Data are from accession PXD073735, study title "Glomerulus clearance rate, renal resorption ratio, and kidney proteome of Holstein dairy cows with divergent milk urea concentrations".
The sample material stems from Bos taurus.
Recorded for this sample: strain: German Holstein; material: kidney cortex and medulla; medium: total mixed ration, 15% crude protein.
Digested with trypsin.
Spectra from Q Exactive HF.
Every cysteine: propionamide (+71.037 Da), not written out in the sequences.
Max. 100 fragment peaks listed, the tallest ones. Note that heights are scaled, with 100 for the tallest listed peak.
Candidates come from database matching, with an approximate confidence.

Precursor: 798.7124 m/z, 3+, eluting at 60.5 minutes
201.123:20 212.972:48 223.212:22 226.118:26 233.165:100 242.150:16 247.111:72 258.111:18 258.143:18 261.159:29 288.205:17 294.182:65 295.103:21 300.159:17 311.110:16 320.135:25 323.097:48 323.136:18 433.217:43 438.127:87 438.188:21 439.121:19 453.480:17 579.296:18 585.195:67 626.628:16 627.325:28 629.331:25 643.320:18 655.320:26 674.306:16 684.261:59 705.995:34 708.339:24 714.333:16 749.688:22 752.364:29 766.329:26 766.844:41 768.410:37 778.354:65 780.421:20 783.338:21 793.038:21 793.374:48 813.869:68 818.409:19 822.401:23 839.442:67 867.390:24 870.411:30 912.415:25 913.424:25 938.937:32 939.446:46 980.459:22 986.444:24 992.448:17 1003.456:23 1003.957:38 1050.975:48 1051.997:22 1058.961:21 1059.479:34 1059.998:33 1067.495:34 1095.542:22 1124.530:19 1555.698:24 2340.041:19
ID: unknown
Precursor neutral mass: 2393.115 Da